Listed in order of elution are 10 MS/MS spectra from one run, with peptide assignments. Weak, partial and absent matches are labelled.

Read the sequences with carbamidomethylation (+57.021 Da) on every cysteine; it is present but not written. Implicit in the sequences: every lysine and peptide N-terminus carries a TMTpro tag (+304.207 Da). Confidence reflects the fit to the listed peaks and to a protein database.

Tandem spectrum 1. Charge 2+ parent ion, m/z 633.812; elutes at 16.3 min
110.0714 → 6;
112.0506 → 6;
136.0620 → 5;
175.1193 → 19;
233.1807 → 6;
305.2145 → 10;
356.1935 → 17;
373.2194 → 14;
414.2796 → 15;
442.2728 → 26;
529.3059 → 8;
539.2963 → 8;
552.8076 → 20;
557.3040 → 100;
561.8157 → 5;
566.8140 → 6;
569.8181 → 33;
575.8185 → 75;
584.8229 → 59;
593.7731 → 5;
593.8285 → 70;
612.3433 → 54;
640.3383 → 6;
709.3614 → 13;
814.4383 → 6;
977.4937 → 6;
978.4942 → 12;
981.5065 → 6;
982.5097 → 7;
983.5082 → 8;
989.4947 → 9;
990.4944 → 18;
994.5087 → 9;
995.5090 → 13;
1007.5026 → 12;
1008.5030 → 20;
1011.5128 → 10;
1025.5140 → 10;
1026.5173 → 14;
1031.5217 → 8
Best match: HST[+79.9663]PSPTR
Estimated confidence: 0.95
Chemical formula: C44[13C]7H85N14[15N]2O19P
Peak identities:
| m/z | ion |
|---|---|
| 175.1193 | y1 |
| 373.2194 | y3 |
| 557.3040 | y5 |
| 442.2728 | b1 |
| 529.3059 | b2 |
| 356.1935 | y3-17 |
| 539.2963 | y5-18 |
| 640.3383 | y6-98 |
| 612.3433 | b3-98 |
| 414.2796 | a1 |
| 584.8229 | precursor-98^2+ |
| 110.0714 | imm(H) |
| 305.2145 | intact tag |

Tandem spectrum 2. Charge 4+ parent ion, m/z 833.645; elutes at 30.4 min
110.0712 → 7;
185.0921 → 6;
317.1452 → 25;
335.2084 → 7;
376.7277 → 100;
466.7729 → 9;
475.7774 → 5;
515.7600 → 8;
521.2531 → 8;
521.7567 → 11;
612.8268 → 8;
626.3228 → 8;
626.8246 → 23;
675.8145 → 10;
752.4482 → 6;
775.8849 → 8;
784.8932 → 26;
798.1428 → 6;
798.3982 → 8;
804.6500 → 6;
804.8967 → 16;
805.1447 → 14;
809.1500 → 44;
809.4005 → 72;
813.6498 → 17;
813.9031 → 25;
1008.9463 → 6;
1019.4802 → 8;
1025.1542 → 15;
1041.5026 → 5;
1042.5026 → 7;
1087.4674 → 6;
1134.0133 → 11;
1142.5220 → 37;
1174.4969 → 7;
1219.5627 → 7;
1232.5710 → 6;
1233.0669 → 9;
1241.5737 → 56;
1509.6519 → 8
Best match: RAHT[+79.9663]PTPGIYMGRPTHSGGGGGGGGGGGGGGGGR
Estimated confidence: 0.55
Not ruled out: RAHTPT[+79.9663]PGIYMGRPTHSGGGGGGGGGGGGGGGGR (0.05)
These differ only in where the modification sits.
Peak identities for the first candidate:
| m/z | ion |
|---|---|
| 1087.4674 | y17 |
| 1174.4969 | y18 |
| 1509.6519 | y21 |
| 1008.9463 | y25^2+ |
| 1142.5220 | y28^2+ |
| 1241.5737 | y30^2+ |
| 335.2084 | b3^2+ |
| 1134.0133 | y28-17^2+ |
| 1232.5710 | y30-18^2+ |
| 1233.0669 | y30-17^2+ |
| 752.4482 | b4-98 |
| 376.7277 | b4-98^2+ |
| 475.7774 | b6-98^2+ |
| 515.7600 | b6-18^2+ |
| 809.1500 | precursor-98^4+ |
| 110.0712 | imm(H) |
| 809.4005 | precursor-98^4+ M+1 |

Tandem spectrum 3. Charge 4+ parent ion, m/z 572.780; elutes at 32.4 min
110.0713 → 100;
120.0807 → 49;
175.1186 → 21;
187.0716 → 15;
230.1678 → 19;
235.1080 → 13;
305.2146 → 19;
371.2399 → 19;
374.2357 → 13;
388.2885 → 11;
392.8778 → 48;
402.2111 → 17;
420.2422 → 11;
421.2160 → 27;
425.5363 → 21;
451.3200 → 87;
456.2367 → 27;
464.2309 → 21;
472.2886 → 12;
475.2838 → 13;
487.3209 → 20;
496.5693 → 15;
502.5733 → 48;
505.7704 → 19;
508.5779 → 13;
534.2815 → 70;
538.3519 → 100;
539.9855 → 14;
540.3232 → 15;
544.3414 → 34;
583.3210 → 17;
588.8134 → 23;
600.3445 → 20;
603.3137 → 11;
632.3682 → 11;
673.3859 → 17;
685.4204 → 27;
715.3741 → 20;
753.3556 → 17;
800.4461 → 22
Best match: DRHES[+79.9663]VGHGEDFSK
Estimated confidence: 0.99
Chemical formula: C82[13C]14H149N24[15N]4O34P
Peak identities:
| m/z | ion |
|---|---|
| 451.3200 | y1 |
| 538.3519 | y2 |
| 685.4204 | y3 |
| 800.4461 | y4 |
| 420.2422 | b1 |
| 456.2367 | b5-98^2+ |
| 505.7704 | b6-98^2+ |
| 534.2815 | b7-98^2+ |
| 753.3556 | b11-98^2+ |
| 187.0716 | internal GE |
| 235.1080 | internal FS |
| 110.0713 | imm(H) |
| 120.0807 | imm(F) |
| 305.2146 | intact tag |

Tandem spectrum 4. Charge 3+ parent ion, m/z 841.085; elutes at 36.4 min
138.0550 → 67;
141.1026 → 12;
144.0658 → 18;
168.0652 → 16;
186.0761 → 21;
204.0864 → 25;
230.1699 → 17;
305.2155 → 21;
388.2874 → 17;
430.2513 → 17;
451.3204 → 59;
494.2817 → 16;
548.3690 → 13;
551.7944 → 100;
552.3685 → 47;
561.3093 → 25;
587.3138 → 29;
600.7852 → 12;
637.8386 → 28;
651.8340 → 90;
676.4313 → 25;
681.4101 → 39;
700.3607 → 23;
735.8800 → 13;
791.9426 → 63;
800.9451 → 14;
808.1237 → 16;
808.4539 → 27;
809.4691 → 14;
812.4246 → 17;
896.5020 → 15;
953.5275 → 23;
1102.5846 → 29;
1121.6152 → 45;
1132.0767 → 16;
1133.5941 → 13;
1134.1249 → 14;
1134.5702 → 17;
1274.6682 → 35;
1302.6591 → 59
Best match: RSELS[+79.9663]QDAEPAGSQETK
Estimated confidence: 0.90
Not ruled out: RS[+79.9663]ELSQDAEPAGSQETK (0.05)
These differ only in where the modification sits.
Chemical formula: C89[13C]14H172N25[15N]4O41P
Peak identities for the first candidate:
| m/z | ion |
|---|---|
| 451.3204 | y1 |
| 552.3685 | y2 |
| 681.4101 | y3 |
| 809.4691 | y4 |
| 896.5020 | y5 |
| 953.5275 | y6 |
| 1121.6152 | y8 |
| 561.3093 | y8^2+ |
| 600.7852 | b7^2+ |
| 430.2513 | b5-98^2+ |
| 494.2817 | b6-98^2+ |
| 1102.5846 | b7-98 |
| 551.7944 | b7-98^2+ |
| 587.3138 | b8-98^2+ |
| 1302.6591 | b9-98 |
| 651.8340 | b9-98^2+ |
| 700.3607 | b10-98^2+ |
| 735.8800 | b11-98^2+ |
| 305.2155 | intact tag |

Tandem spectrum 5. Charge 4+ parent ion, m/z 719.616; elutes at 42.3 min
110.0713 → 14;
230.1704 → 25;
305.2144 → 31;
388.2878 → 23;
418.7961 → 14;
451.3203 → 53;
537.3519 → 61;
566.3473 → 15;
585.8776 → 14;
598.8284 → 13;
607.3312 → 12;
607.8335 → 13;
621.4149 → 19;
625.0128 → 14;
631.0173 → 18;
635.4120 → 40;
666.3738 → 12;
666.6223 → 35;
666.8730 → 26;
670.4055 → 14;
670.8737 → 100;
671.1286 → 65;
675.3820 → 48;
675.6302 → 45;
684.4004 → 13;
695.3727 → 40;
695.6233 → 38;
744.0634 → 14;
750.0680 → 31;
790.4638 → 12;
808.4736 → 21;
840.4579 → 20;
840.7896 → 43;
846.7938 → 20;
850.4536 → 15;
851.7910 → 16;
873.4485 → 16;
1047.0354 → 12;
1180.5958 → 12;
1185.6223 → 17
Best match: VRRPS[+79.9663]ES[+79.9663]DKEDELDK
Estimated confidence: 0.60
Peak identities:
| m/z | ion |
|---|---|
| 451.3203 | y1 |
| 566.3473 | y2 |
| 808.4736 | y4 |
| 790.4638 | y4-18 |
| 305.2144 | intact tag |

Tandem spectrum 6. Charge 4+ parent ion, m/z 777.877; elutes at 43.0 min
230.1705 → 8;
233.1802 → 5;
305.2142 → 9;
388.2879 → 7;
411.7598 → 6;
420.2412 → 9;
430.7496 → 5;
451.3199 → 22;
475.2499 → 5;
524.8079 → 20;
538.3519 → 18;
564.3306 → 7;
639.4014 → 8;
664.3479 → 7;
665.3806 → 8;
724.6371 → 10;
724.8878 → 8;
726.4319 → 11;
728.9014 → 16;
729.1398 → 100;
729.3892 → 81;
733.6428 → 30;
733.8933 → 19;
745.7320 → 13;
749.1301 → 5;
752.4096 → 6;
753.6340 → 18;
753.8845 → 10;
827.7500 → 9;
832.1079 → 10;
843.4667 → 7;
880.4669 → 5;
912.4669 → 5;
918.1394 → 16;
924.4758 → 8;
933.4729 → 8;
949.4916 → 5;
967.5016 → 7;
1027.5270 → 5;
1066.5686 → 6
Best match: DGLRNPETAS[+79.9663]EPLS[+79.9663]EPESQRK
Estimated confidence: 0.60
Not ruled out: DGLRNPET[+79.9663]ASEPLS[+79.9663]EPESQRK (0.25)
These differ only in where the modification sits.
Peak identities for the first candidate:
| m/z | ion |
|---|---|
| 451.3199 | y1 |
| 411.7598 | y4^2+ |
| 524.8079 | y6^2+ |
| 420.2412 | b1 |
| 430.7496 | b5^2+ |
| 728.9014 | y10-98^2+ |
| 843.4667 | b5-17 |
| 664.3479 | b10-98^2+ |
| 305.2142 | intact tag |

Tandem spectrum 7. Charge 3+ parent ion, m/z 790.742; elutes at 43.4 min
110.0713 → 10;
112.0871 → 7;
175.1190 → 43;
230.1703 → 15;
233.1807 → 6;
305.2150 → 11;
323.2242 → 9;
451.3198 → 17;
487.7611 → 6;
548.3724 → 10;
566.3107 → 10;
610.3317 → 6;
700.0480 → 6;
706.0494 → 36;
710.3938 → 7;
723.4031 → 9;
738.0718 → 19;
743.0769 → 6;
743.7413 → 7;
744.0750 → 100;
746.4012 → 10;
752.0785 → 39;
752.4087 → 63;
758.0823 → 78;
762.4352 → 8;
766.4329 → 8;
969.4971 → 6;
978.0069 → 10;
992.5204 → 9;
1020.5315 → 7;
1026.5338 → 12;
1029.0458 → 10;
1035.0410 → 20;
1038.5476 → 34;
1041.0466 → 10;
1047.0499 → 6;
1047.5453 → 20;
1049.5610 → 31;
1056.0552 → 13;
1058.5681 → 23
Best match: SSSPVTELASRS[+79.9663]PIRQDR
Estimated confidence: 0.80
Not ruled out: SSSPVTELAS[+79.9663]RSPIRQDR (0.05)
These differ only in where the modification sits.
Peak identities for the first candidate:
| m/z | ion |
|---|---|
| 175.1190 | y1 |
| 566.3107 | b3 |
| 762.4352 | b5 |
| 992.5204 | b7 |
| 710.3938 | b11^2+ |
| 1041.0466 | b16^2+ |
| 766.4329 | y6-18 |
| 1049.5610 | b17-98^2+ |
| 758.0823 | precursor-98^3+ |
| 610.3317 | internal PIRQD |
| 112.0871 | imm(R-17) |
| 305.2150 | intact tag |

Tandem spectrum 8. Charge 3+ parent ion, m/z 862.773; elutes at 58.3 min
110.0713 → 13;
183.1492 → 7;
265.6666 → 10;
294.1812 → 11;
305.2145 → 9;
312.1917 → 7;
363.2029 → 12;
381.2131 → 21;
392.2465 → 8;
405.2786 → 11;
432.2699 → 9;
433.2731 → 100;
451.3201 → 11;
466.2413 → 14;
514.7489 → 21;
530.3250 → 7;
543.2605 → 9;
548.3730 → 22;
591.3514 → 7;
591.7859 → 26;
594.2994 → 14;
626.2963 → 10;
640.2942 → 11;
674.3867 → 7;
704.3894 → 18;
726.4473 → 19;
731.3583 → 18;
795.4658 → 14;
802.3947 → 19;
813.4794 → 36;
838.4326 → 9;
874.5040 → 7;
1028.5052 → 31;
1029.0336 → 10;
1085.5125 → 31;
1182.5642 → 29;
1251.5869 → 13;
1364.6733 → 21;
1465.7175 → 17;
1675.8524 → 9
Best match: QPPVSPLTLS[+79.9663]PGPEAHQGFSR
Estimated confidence: 0.99
Chemical formula: C106[13C]7H178N29[15N]2O36P
Peak identities:
| m/z | ion |
|---|---|
| 466.2413 | y4 |
| 594.2994 | y5 |
| 731.3583 | y6 |
| 802.3947 | y7 |
| 514.7489 | y9^2+ |
| 1085.5125 | y10 |
| 543.2605 | y10^2+ |
| 1182.5642 | y11 |
| 591.7859 | y11^2+ |
| 433.2731 | b1 |
| 530.3250 | b2 |
| 726.4473 | b4 |
| 813.4794 | b5 |
| 1251.5869 | y12-98 |
| 626.2963 | y12-98^2+ |
| 1364.6733 | y13-98 |
| 1465.7175 | y14-98 |
| 1675.8524 | y16-98 |
| 838.4326 | y16-98^2+ |
| 795.4658 | b5-18 |
| 405.2786 | a1 |
| 294.1812 | internal PPV |
| 312.1917 | internal PLT |
| 381.2131 | internal PPVS |
| 591.3514 | internal PPVSPL |
| 110.0713 | imm(H) |
| 305.2145 | intact tag |

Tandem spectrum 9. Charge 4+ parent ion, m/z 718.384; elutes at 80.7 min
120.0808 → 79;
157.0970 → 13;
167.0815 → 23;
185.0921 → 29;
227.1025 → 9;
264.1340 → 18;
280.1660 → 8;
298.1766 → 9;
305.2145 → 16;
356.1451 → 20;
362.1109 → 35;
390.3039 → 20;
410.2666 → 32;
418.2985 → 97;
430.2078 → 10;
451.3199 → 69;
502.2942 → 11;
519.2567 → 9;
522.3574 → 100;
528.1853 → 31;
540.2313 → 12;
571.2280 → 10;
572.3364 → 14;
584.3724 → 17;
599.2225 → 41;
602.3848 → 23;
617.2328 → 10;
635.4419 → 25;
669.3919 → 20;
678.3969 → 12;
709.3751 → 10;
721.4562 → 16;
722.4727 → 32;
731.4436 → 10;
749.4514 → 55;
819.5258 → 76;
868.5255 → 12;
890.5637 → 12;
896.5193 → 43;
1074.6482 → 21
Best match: IPSFFPS[+79.9663]PEEPPSPSAPSIAK
Estimated confidence: 0.50
Not ruled out: IPSFFPSPEEPPS[+79.9663]PSAPSIAK (0.40)
These differ only in where the modification sits.
Peak identities for the first candidate:
| m/z | ion |
|---|---|
| 451.3199 | y1 |
| 522.3574 | y2 |
| 635.4419 | y3 |
| 722.4727 | y4 |
| 819.5258 | y5 |
| 410.2666 | y5^2+ |
| 890.5637 | y6 |
| 1074.6482 | y8 |
| 678.3969 | y11^2+ |
| 418.2985 | b1 |
| 602.3848 | b3 |
| 749.4514 | b4 |
| 896.5193 | b5 |
| 572.3364 | y9-18^2+ |
| 669.3919 | y11-18^2+ |
| 584.3724 | b3-18 |
| 731.4436 | b4-18 |
| 390.3039 | a1 |
| 721.4562 | a4 |
| 868.5255 | a5 |
| 157.0970 | internal PS-28 |
| 167.0815 | internal PS-18 |
| 185.0921 | internal PS |
| 227.1025 | internal PE |
| 280.1660 | internal PSI-18 |
| 298.1766 | internal PSI |
| 356.1451 | internal PEE |
| 362.1109 | internal PS[+79.9663]P |
| 120.0808 | imm(F) |
| 305.2145 | intact tag |

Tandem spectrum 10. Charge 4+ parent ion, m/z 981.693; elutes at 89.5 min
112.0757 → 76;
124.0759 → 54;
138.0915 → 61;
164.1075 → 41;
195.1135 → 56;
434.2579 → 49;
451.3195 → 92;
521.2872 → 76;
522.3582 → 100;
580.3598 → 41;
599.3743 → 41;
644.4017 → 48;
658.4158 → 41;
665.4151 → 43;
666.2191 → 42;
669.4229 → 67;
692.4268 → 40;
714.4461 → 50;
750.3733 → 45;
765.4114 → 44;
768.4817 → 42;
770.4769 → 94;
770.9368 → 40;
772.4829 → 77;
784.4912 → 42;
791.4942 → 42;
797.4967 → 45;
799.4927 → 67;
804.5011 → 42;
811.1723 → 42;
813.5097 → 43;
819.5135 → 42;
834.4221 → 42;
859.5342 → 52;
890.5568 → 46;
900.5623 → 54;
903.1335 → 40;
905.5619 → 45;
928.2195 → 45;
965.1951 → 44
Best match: ESPFS[+79.9663]S[+79.9663]EEEEEDVPLDSDVEQALQTFAK
Estimated confidence: 0.50
Not ruled out: ESPFS[+79.9663]SEEEEEDVPLDS[+79.9663]DVEQALQTFAK (0.20); ESPFSS[+79.9663]EEEEEDVPLDS[+79.9663]DVEQALQTFAK (0.15)
These differ only in where the modification sits.
Peak identities for the first candidate:
| m/z | ion |
|---|---|
| 451.3195 | y1 |
| 522.3582 | y2 |
| 669.4229 | y3 |
| 770.4769 | y4 |
| 434.2579 | b1 |
| 521.2872 | b2 |
| 765.4114 | b4 |
| 834.4221 | b5-98 |

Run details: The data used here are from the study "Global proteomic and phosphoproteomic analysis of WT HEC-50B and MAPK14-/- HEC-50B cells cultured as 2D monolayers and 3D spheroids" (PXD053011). The specimen is from Homo sapiens. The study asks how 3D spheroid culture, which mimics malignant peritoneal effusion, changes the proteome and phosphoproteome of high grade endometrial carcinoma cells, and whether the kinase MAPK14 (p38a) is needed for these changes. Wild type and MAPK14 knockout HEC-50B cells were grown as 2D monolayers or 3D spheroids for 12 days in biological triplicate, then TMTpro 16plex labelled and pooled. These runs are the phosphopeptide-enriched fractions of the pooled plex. Peptides were generated by digestion with trypsin. Mass spectrometer Orbitrap Exploris 480, fragmentation HCD.